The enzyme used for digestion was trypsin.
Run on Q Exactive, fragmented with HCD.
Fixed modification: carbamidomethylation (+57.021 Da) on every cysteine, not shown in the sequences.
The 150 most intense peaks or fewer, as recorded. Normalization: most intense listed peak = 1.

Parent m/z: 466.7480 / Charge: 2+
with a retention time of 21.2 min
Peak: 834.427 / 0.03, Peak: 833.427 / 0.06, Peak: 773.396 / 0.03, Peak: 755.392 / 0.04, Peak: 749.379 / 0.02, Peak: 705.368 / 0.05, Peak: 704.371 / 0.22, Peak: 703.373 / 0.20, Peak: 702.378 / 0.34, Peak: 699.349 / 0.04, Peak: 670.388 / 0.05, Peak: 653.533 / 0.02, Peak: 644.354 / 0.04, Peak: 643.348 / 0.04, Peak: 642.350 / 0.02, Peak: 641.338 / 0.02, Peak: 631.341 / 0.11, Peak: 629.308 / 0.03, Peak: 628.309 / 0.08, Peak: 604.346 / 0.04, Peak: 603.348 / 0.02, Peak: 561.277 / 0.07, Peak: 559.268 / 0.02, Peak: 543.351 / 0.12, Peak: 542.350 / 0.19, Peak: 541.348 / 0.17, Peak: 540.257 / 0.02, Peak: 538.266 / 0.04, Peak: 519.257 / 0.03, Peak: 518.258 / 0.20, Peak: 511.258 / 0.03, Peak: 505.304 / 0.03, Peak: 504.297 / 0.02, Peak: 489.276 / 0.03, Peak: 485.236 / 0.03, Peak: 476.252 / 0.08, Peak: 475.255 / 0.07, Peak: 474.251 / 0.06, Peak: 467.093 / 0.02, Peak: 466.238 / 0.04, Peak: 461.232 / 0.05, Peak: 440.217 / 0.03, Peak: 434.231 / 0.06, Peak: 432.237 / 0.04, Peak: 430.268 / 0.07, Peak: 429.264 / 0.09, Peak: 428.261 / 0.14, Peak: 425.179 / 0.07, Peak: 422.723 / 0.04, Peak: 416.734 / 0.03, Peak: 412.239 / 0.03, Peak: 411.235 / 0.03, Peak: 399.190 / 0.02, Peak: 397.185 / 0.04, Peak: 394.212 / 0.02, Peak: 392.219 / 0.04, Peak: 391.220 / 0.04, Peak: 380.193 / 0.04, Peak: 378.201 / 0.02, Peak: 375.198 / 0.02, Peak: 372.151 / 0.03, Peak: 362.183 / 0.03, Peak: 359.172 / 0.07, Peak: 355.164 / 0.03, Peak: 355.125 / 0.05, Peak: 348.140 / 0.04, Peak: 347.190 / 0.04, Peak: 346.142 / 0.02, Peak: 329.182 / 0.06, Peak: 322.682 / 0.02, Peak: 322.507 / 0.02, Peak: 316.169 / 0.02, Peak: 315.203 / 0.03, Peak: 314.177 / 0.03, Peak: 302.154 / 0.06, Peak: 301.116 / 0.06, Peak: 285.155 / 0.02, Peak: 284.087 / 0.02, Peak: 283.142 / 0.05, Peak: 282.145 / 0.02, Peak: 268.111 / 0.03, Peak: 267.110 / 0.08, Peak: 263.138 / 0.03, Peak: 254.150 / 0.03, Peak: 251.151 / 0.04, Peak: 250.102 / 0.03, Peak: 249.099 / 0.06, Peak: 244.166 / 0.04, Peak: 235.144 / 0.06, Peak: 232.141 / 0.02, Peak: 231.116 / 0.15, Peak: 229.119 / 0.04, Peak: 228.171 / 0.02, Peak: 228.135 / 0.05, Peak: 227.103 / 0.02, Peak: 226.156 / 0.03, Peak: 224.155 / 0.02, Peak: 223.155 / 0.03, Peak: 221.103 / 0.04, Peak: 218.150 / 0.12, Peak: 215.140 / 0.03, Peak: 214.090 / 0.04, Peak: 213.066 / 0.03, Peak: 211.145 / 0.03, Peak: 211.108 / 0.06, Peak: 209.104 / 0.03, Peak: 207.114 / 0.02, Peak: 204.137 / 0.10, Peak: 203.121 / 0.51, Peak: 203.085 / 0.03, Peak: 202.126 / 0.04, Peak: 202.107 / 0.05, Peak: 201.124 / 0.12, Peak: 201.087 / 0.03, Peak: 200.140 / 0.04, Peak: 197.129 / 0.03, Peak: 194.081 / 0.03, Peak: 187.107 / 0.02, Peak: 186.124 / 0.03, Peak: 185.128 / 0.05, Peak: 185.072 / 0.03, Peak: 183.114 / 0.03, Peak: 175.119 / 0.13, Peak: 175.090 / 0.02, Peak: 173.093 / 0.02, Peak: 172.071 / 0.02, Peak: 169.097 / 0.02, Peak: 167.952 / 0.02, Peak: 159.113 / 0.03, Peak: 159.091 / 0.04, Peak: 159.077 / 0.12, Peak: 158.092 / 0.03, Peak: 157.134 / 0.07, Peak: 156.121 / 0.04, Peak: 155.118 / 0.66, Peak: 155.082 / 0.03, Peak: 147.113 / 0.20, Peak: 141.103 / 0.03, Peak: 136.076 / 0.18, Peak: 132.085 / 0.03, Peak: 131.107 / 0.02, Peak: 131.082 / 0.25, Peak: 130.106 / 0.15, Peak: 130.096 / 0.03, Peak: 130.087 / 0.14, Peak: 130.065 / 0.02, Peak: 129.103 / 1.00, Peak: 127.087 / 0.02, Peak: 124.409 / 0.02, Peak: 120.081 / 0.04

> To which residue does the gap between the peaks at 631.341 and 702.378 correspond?
The gap equals 71.037 and corresponds to alanine (A), which has a residue mass of 71.037.

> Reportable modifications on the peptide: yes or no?
None to report.

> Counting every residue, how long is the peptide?
Its length is 9 residues.

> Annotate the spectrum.
ion	m/z
y1 +K	147.11
y2 +A	218.15
y3 +E	347.19
y4 +N	461.23
y5 +G	518.26
y6 +I	631.34
y6^2+	316.17
y7 +A	702.38
y8 +M	833.43
b2 +VM	231.12
b3 +A	302.15
y1-18	129.10
y1-17	130.09
y2-18	200.14
y2-17	201.12
y3-18	329.18
a2	203.12
int IGN	285.16
int GNE	301.12
int GNEA	372.15
y2-17 iso1	202.13
y5 iso1	519.26
y8 iso1	834.43

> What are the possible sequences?
VMAIGNEAK
Match probability: 99%

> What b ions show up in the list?
b2 and b3.

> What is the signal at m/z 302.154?
The annotation at m/z 302.154 is b3, which stands for the first 3 residues (VMA), charge 1+.

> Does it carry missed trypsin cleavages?
Zero.

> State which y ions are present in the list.
y1, y2, y3, y4, y5, y6, y7 and y8.